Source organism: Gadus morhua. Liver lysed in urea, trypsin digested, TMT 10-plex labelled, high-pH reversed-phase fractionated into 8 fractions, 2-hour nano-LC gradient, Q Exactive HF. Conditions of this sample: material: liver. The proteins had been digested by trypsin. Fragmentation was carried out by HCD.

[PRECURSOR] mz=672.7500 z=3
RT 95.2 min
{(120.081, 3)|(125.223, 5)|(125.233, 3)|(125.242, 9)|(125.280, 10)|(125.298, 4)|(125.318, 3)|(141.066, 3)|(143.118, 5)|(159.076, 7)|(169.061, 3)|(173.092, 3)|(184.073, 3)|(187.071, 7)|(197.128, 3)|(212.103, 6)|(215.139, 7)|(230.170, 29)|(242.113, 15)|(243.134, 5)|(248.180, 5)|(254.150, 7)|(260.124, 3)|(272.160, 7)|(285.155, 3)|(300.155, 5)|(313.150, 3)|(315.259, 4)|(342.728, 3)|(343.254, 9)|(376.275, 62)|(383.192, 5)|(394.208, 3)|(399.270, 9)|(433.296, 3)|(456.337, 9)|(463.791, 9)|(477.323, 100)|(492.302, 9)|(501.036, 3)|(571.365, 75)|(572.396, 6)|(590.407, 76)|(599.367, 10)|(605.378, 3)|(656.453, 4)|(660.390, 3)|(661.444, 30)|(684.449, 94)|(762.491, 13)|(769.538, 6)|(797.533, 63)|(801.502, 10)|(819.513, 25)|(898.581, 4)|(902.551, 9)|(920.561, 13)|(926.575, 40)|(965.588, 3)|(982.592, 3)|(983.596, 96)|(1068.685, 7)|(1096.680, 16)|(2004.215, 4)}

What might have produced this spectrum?
1) (tmt)-LLDLLEGLTGTALTK(tmt) (confidence 99%)

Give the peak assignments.
y1 376.275 | y2 477.323 | y3 590.407 | y4 661.444 | y5 762.491 | y6 819.513 | y7 920.561 | b1 343.254 | b2 456.337 | b3 571.365 | b4 684.449 | b5 797.533 | b6 926.575 | b7 983.596 | b8 1096.680 | y3-H2O 572.396 | y6-H2O 801.502 | y7-H2O 902.551 | b7-H2O 965.588 | a1 315.259 | a4 656.453 | a5 769.538 | a6 898.581 | a8 1068.685 | int. TG-H2O 141.066 | int. TG 159.076 | int. EG-H2O 169.061 | int. TA 173.092 | int. EG 187.071 | int. LT-H2O 197.128 | int. LT 215.139 | int. TGT-H2O 242.113 | int. LE 243.134 | int. GLT-H2O 254.150 | int. TGT 260.124 | int. GLT 272.160 | int. LEG 300.155 | whole tag 230.170

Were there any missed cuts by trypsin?
Count: 0.

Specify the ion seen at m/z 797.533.
It is b5 at m/z 797.533: the first 5 residues (LLDLL), charge 1+.

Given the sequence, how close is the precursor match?
We calculate m/z 672.7501, so the error is -0.1 ppm.